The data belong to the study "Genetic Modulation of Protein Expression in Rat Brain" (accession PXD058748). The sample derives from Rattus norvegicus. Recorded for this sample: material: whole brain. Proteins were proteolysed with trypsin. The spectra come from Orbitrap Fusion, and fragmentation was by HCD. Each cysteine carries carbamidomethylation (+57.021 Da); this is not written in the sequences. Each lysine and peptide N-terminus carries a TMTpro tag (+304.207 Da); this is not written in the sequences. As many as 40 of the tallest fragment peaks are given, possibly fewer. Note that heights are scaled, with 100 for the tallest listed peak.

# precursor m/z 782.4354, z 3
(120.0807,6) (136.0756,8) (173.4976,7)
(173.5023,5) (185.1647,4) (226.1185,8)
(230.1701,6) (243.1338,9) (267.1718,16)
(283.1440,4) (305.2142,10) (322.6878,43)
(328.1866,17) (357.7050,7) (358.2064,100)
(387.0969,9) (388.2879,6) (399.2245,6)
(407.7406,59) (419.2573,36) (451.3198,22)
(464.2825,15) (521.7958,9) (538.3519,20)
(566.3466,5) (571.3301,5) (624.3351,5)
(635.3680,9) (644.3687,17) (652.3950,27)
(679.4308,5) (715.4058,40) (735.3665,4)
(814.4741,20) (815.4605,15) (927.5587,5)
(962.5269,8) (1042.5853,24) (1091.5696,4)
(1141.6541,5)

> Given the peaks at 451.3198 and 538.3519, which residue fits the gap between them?
Taking the difference yields 87.0321, in agreement with serine (S), residue mass 87.0320.

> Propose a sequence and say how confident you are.
NPQAVLDVLEFYNSK
How sure: near certain

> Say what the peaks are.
[(120.08, "F immonium"), (136.08, "Y immonium"), (226.12, "int. PQ"), (243.13, "int. LE"), (305.21, "intact tag"), (328.19, "int. VLD"), (399.22, "y4-H2O²⁺"), (419.26, "b1"), (451.32, "y1"), (538.35, "y2"), (624.34, "int. PQAVLD"), (635.37, "y3-NH3"), (644.37, "b3"), (652.40, "y3"), (715.41, "b4"), (814.47, "b5"), (815.46, "y4"), (927.56, "b6"), (962.53, "y5"), (1042.59, "b7"), (1091.57, "y6"), (1141.65, "b8")]